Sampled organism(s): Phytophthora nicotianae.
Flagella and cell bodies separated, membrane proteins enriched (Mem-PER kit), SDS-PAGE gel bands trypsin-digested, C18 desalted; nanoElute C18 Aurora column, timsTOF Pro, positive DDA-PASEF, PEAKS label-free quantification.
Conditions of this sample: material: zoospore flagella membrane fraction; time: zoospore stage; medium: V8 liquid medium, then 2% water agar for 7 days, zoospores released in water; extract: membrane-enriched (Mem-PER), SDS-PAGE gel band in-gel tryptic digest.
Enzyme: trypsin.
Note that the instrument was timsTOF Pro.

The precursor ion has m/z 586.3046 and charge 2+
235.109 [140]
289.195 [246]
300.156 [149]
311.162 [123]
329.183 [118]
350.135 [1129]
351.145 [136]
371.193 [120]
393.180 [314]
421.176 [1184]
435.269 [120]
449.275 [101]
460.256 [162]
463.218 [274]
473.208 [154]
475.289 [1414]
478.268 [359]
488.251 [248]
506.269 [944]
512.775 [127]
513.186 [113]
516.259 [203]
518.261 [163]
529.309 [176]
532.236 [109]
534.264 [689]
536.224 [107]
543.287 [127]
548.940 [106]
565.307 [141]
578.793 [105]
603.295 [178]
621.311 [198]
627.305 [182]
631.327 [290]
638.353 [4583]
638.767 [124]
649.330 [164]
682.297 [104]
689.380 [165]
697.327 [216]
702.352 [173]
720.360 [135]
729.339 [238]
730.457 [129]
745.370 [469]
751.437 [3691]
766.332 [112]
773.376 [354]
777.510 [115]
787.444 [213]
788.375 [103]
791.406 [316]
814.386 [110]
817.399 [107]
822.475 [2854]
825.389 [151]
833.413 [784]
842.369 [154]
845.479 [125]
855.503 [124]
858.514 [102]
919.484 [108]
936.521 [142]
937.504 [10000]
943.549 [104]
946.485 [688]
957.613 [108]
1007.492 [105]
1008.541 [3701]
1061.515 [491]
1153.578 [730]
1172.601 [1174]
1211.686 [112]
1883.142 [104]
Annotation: 475.289 is y5, 638.353 is y6 +Y, 751.437 is y7 +L, 822.475 is y8 +A, 937.504 is y9 +N(deam), 1008.541 is y10 +A, 235.109 is b2 +YA, 350.135 is b3 +N(deam), 421.176 is b4 +A, 534.264 is b5 +L, 697.327 is b6 +Y, 919.484 is y9-H2O, 460.256 is y9-H2O++, 1007.492 is b10-H2O, 393.180 is a4, 300.156 is internal-N(deam)AL, 329.183 is internal-SVAA, 371.193 is internal-AN(deam)AL, 463.218 is internal-N(deam)ALY
Best match: YAN(deam)ALYSVAAK
P(correct): 0.99
Mods: deamidation on N3; Chemical formula: C54H82N12O17; Precursor error: +2.2 ppm; Intensity explained: 70%; Backbone bonds with an ion: 6 of 10; Residues the ladder does not order: S7-K11